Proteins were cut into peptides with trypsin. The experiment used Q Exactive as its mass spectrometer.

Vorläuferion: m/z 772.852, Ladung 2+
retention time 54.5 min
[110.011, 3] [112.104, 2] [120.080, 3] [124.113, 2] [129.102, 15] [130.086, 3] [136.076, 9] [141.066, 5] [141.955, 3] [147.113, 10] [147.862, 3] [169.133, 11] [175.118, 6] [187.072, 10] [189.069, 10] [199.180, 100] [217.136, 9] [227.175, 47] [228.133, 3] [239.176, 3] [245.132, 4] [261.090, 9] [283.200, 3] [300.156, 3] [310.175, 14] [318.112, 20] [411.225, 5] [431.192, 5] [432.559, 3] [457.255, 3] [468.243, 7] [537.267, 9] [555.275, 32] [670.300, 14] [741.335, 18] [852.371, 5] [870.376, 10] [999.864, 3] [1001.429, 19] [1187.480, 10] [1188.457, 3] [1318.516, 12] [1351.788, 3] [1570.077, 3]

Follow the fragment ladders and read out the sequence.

Neutral precursor mass: 1543.689 Da, from m/z 772.852 at charge 2+.

Series: y; read from: C-terminus; start: water plus a proton (19.018):
y1 147.113: +128.095 = K
y2 310.175: +163.062 = Y
y3 411.225: +101.050 = T
y4 468.243: +57.018 = G
y5 555.275: +87.032 = S
y6 670.300: +115.025 = D
y7 741.335: +71.035 = A
y8 870.376: +129.041 = E
y9 1001.429: +131.053 = M
y11 1187.480: +186.051 = possibly A + D, or E + G
y12 1318.516: +131.036 = M
Mass difference, last y ion to MH+: 226.18 = maybe L/I + L/I

Reading, N- to C-terminus: (226.18 Da)M(186.051 Da)MEADSGTYK (unresolved stretches are given as masses).

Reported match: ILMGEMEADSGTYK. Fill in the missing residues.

IL accounts for the 226.18 gap (calc. 226.168).
GE accounts for the 186.051 gap (calc. 186.064).
Whole peptide: calculated 1543.690 Da, measured 1543.689.

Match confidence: 99%
Annotation: {"y_1-H2O": 129.102, "y_1-NH3": 130.086, "Imm-Y": 136.076, "y_1": 147.113, "internal-GE": 187.072, "internal-MG": 189.069, "a_2": 199.180, "internal-LM-CO": 217.136, "b_2": 227.175, "internal-LM": 245.132, "internal-EM": 261.090, "y_2": 310.175, "internal-MGE": 318.112, "y_3": 411.225, "internal-LMGE": 431.192, "y_4": 468.243, "y_5-H2O": 537.267, "y_5": 555.275, "y_6": 670.300, "y_7": 741.335, "y_8-H2O": 852.371, "y_8": 870.376, "y_9": 1001.429, "y_11": 1187.480, "y_12": 1318.516}